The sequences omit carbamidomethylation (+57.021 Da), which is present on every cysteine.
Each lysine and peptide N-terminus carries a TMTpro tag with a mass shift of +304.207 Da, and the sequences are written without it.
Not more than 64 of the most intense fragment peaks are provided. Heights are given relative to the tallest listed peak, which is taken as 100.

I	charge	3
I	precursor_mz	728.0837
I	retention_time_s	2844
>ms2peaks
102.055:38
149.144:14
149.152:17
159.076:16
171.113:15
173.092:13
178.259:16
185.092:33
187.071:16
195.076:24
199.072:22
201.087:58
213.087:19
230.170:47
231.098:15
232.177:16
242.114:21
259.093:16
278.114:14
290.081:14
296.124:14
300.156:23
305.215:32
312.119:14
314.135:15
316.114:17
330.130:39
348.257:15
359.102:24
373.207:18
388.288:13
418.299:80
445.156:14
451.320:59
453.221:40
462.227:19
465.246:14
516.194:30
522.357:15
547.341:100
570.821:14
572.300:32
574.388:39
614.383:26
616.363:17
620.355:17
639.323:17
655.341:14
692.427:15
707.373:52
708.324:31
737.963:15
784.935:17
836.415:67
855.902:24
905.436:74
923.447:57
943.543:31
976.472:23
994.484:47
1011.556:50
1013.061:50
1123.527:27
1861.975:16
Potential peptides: {"CQDKVSELYK": 0.90}
Theoretical neutral mass: 2181.2285 Da
Mass error: +0.3 ppm
Species: Mus musculus
Explained peaks: y1 (451.320), y2 (614.383), y5 (943.543), y7++ (737.963), b1 (465.246), b3 (708.324), b4++ (570.821), b5++ (620.355), b8++ (784.935), imm. E (102.055), cleaved tag (305.215)

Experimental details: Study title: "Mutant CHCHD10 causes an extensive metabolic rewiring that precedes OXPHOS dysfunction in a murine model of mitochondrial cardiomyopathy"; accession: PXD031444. The sample was obtained from Mus musculus. The sample: material: heart. enzyme=trypsin. Fragmentation: HCD; instrument: Orbitrap Fusion Lumos.